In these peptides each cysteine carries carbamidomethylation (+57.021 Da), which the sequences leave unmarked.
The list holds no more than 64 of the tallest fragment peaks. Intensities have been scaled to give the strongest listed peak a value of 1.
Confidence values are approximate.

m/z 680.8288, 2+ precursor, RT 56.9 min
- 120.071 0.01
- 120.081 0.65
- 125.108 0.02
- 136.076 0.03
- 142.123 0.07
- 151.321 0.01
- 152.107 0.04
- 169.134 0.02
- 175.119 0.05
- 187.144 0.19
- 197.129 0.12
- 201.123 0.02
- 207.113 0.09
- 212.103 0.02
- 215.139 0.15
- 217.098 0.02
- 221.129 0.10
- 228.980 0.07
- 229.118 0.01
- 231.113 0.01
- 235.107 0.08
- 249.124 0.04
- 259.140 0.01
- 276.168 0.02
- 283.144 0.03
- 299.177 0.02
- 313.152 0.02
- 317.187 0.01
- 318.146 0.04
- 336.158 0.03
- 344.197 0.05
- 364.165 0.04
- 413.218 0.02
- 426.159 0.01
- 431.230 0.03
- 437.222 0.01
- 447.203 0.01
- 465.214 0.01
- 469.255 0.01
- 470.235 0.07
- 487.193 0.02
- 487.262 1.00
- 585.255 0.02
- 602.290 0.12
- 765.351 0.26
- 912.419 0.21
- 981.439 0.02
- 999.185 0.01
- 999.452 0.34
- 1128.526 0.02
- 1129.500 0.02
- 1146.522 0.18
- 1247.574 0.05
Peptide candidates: {"LTFSFYDPNTR": "99%"}
Elemental formula: C63H89N15O19; Cleavages seen: 9 of 10; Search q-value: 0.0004; Precursor neutral mass: 1359.643 Da
Identified fragments: y1 +R at 175.119 | y2 +T at 276.168 | y4 +PN at 487.262 | y5 +D at 602.290 | y6 +Y at 765.351 | y7 +F at 912.419 | y8 +S at 999.452 | y9 +F at 1146.522 | y10 +T at 1247.574 | b2 +LT at 215.139 | y2-NH3 at 259.140 | y4-H2O at 469.255 | y4-NH3 at 470.235 | y8-H2O at 981.439 | y9-NH3 at 1129.500 | b2-H2O at 197.129 | b3-H2O at 344.197 | b4-H2O at 431.230 | a2 at 187.144 | internal-FS-CO at 207.113 | internal-PN at 212.103 | internal-FS-H2O at 217.098 | internal-TF-CO at 221.129 | internal-TF-H2O at 231.113 | internal-FS at 235.107 | internal-TF at 249.124 | internal-PNT at 313.152 | internal-TFS-H2O at 318.146 | internal-TFS at 336.158 | F immonium at 120.081 | Y immonium at 136.076

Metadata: Sample conditions: organism: Metallosphaera javensis; material: whole cells; treatment: none (host monoculture). The protease used was trypsin. Which instrument and fragmentation? Orbitrap Exploris 480 and HCD.